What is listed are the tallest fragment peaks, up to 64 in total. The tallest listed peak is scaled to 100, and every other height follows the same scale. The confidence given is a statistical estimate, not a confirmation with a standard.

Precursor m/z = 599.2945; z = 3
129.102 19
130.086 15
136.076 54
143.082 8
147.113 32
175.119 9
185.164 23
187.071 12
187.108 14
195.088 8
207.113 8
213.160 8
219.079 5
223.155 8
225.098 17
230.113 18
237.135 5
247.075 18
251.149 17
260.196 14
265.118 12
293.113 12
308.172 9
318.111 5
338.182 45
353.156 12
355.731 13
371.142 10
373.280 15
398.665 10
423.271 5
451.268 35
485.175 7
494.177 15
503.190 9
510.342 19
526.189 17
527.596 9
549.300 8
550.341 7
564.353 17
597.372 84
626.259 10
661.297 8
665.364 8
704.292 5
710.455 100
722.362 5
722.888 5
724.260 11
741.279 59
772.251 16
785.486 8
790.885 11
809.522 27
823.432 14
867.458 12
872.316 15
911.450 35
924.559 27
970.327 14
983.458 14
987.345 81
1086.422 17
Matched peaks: 147.113 (y1 +K); 260.196 (y2 +I); 373.280 (y3 +L); 510.342 (y4 +H); 597.372 (y5 +S); 710.455 (y6 +I); 355.731 (y6 2+); 809.522 (y7 +V); 924.559 (y8 +D); 722.362 (y13 2+); 790.885 (y14 2+ +H); 527.596 (y14 3+); 353.156 (b3 +NTH); 741.279 (b7); 371.142 (b7 2+); 872.316 (b8 +M); 987.345 (b9 +D); 494.177 (b9 2+); 1086.422 (b10 +V); 129.102 (y1-H2O); 130.086 (y1-NH3); 970.327 (b9-NH3); 485.175 (b9-H2O 2+); 185.164 (internal VI-CO); 195.088 (internal HG); 213.160 (internal VI); 219.079 (internal DM-CO); 223.155 (internal HL-CO); 225.098 (internal SH); 247.075 (internal DM); 251.149 (internal HL); 338.182 (internal ISH); 451.268 (internal ISHL)
First choice: NTHGSEDMDVISHLIK (0.99)
PTMs: none
Calculated mass: 1794.8570 Da
Precursor error: +2.6 ppm
Explained intensity: 68%
Protein match: Integrator complex subunit 1 (INTS1, Q8N201)
Residues: 396-411
Taxon: Homo sapiens
Measured neutral mass: 1794.862 Da

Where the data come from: Sample source (organism): Homo sapiens. Sample conditions: material: peripheral blood mononuclear cell nuclear extract; treatment: none (nuclear proteome); extract: nuclear extract, FASP digest; method: label-free, SAX fractionation; fraction: SAX pH 4. The technique used to fragment the peptides was HCD.